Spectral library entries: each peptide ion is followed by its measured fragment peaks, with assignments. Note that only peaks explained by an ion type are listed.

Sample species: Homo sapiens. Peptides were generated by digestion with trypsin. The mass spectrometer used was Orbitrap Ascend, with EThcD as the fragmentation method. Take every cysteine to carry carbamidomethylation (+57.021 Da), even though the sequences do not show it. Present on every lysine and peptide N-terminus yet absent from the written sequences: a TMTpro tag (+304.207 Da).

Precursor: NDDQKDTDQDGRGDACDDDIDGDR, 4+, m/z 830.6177
159.10	18	z1
347.17	20	y3
436.28	35	c1
551.31	65	c2
613.85	27	c5^2+
666.34	87	c3
675.29	18	z6+H
721.89	52	c7^2+
768.80	14	y14^2+
779.40	35	c8^2+
794.39	49	c4
843.43	41	c9^2+
900.94	26	c10^2+
929.46	44	c11^2+
929.96	64	c11^2+ isotope
990.37	15	z18^2+
1036.02	34	c13^2+
1129.05	18	c15^2+
1129.55	45	c15^2+ isotope
1209.06	18	c16^2+
1209.57	38	c16^2+ isotope
1226.70	27	c5
1266.58	18	c17^2+
1324.09	38	c18^2+
1324.59	100	c18^2+ isotope
1328.06	19	z21^2+
1364.09	29	b19-H2O^2+
1385.58	15	z22^2+
1438.15	14	c20^2+
1438.65	41	c20^2+ isotope
1442.77	18	c7
1463.55	17	z13
1495.66	22	c21^2+
1521.59	13	z14+H
Estimated confidence: 99%

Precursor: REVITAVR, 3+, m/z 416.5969
175.12	8	y1
329.21	12	z3
345.22	10	y3
429.25	8	y4-NH3
430.25	17	z4
446.27	10	y4
478.34	100	c1
559.36	10	y5
642.40	17	z6
658.42	11	y6
706.45	24	c3
771.45	80	z7
819.54	93	c4
920.58	37	c5
991.62	14	c6
1090.69	95	c7
Estimated confidence: 99%

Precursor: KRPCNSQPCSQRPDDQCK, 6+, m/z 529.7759
306.18	20	y2^2+
451.32	100	y1
456.94	16	c6^3+
493.95	50	b7^3+
504.35	29	c3^2+
531.97	34	c8^3+
584.37	60	c4^2+
585.32	62	c9^3+
603.80	48	z7^2+
611.35	41	y2
611.81	20	y7^2+
612.31	25	y7^2+ isotope
641.39	26	c5^2+
657.02	50	c11^3+
684.90	91	c6^2+
710.84	15	y9-NH3^2+
711.35	41	z9^2+
719.36	32	y9^2+
723.39	16	z3
754.54	23	c1
860.77	16	c16^3+
861.11	39	c16^3+ isotope
903.92	57	z12^2+
Estimated confidence: 99%